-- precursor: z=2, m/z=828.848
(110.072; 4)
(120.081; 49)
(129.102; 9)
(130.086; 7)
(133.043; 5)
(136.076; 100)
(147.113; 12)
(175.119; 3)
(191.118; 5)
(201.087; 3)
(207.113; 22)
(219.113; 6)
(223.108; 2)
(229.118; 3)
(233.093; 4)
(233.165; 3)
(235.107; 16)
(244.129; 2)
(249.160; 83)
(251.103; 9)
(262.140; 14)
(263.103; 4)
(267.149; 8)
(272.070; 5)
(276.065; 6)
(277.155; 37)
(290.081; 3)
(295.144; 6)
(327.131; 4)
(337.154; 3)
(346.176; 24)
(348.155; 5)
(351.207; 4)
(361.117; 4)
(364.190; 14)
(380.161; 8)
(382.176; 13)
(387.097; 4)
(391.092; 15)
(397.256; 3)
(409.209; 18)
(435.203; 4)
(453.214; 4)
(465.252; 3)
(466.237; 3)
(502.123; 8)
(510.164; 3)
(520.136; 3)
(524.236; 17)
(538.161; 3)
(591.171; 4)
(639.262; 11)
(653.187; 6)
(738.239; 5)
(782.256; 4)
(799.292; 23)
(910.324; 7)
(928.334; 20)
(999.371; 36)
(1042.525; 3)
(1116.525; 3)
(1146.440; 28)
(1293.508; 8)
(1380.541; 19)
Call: LYSFFAEC[Carbamidomethyl]DDFDK
Certainty: secure, 99%
Formula: C76H101N15O25S | Calculated mass: 1655.6814 Da | Bonds covered: 11 of 12 | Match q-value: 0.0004 | Order not shown by the fragments: L1-Y2
Ions assigned: 120.081 immonium F, 129.102 y1-18, 130.086 y1-17, 133.043 immonium C(cam), 136.076 immonium Y, 147.113 y1, 191.118 internal-FA-28, 201.087 internal-AE, 207.113 internal-SF-28, 219.113 internal-FA, 223.108 internal-YS-28, 233.093 internal-YS-18, 235.107 internal-SF, 244.129 y2-18, 249.160 a2, 251.103 internal-YS, 262.140 y2, 263.103 internal-DF, 267.149 internal-FF-28, 272.070 internal-EC[Carbamidomethyl]-18, 276.065 internal-C[Carbamidomethyl]D, 277.155 b2, 290.081 internal-EC[Carbamidomethyl], 295.144 internal-FF, 346.176 b3-18, 348.155 internal-FAE, 361.117 internal-AEC[Carbamidomethyl], 364.190 b3, 382.176 internal-SFF, 391.092 internal-C[Carbamidomethyl]DD, 409.209 y3, 453.214 internal-SFFA, 520.136 internal-EC[Carbamidomethyl]DD, 524.236 y4, 538.161 internal-C[Carbamidomethyl]DDF, 639.262 y5, 799.292 y6, 910.324 y7-18, 928.334 y7, 999.371 y8, 1146.440 y9, 1293.508 y10, 1380.541 y11

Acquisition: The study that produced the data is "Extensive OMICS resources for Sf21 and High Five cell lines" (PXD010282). Organisms in this study: Spodoptera frugiperda and Trichoplusia ni. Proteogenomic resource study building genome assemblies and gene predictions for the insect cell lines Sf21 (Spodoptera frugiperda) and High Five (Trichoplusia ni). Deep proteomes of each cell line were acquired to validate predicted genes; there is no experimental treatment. Recorded for this sample: strain: Sf21; material: cells; extract: tryptic peptides, high pH reversed-phase prefractionated; method: MaxQuant Andromeda peak list, HCD FTMS. Digestion was done with trypsin. Fragment peaks have been charge-reduced to 1+ wherever their charge could be determined.